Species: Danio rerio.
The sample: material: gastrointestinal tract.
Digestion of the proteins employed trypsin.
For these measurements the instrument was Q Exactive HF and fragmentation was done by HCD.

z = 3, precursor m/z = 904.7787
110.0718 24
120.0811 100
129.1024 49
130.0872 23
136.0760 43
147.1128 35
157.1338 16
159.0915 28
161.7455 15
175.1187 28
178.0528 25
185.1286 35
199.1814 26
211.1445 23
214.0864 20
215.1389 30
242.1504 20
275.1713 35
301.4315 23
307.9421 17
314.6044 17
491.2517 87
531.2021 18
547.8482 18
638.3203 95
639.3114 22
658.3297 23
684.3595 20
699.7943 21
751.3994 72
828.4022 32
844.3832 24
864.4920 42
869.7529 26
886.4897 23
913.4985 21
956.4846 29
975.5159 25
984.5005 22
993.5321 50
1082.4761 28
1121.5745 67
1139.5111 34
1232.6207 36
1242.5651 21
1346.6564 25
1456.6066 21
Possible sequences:
#1 LADTADQLQVFM(ox)NQQELLFSEQK 0.99
Elemental formula: C118H186N30O41S
Intensity explained: 57%
Backbone bonds with an ion: 11 of 22
Species: Danio rerio
Residues the ladder does not order: L1-A2, D3-L8, V10-Q14, S20-E21
Assignments:
110.0718 24 unassigned
120.0811 100 Imm-F
129.1024 49 y1-18
130.0872 23 y1-17
136.0760 43 unassigned
147.1128 35 y1
157.1338 16 a2
159.0915 28 unassigned
161.7455 15 unassigned
175.1187 28 unassigned
178.0528 25 unassigned
185.1286 35 b2
199.1814 26 unassigned
211.1445 23 unassigned
214.0864 20 unassigned
215.1389 30 unassigned
242.1504 20 int(QL)
275.1713 35 y2
301.4315 23 unassigned
307.9421 17 unassigned
314.6044 17 unassigned
491.2517 87 y4
531.2021 18 unassigned
547.8482 18 unassigned
638.3203 95 y5
639.3114 22 unassigned
658.3297 23 unassigned
684.3595 20 unassigned
699.7943 21 unassigned
751.3994 72 y6
828.4022 32 b8
844.3832 24 unassigned
864.4920 42 y7
869.7529 26 unassigned
886.4897 23 unassigned
913.4985 21 unassigned
956.4846 29 b9
975.5159 25 y8-18
984.5005 22 unassigned
993.5321 50 y8
1082.4761 28 unassigned
1121.5745 67 y9
1139.5111 34 unassigned
1232.6207 36 y10-17
1242.5651 21 unassigned
1346.6564 25 y11-17
1456.6066 21 unassigned